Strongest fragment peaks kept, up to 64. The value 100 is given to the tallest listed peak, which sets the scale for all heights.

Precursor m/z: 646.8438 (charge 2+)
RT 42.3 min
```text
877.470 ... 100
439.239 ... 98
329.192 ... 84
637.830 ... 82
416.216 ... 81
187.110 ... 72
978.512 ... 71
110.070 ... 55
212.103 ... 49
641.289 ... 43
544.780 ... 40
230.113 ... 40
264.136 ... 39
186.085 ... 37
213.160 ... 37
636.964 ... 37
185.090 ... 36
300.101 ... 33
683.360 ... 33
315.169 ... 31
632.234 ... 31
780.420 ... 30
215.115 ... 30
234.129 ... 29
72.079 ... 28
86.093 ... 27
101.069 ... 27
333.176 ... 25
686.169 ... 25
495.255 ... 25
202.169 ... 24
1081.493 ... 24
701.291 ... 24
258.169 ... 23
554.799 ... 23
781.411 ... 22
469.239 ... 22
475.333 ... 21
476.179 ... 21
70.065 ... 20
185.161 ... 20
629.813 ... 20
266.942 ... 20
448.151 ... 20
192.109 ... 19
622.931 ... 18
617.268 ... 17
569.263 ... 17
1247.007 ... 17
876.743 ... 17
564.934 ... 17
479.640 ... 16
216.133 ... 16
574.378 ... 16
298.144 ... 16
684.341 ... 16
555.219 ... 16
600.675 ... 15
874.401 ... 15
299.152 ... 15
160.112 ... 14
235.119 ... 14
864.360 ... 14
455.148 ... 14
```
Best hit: SVQTPPPAWPGR (confidence 0.99)
PTMs: none | Theoretical neutral mass: 1291.6673 Da | Error: +4.4 ppm | Bond coverage: 6 of 11 | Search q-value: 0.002 | Protein match: 1-deoxy-D-xylulose-5-phosphate reductoisomerase (DXR, A0A1D8KVV4) | Order not shown by the fragments: S1-V2, P7-W9, P10-R12
Ion assignments:
y3 329.192
y6 683.360
y7 780.420
y8 877.470
y8++ 439.239
y9 978.512
b2 187.110
b3 315.169
b4 416.216
y2-NH3 215.115
y10-H2O++ 544.780
b3-NH3 298.144
b5-H2O 495.255
prec-H2O++ 637.830
int(QT-H2O) 212.103
int(QT) 230.113
imm(P) 70.065
imm(V) 72.079

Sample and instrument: The sample material stems from Morus alba. Sample conditions: material: suspension culture cells; extract: total protein, phenol extraction, tryptic digest; time: 72 h. Digestion: trypsin. Fragmentation by CID; spectra measured on 6550 iFunnel Q-TOF LC/MS.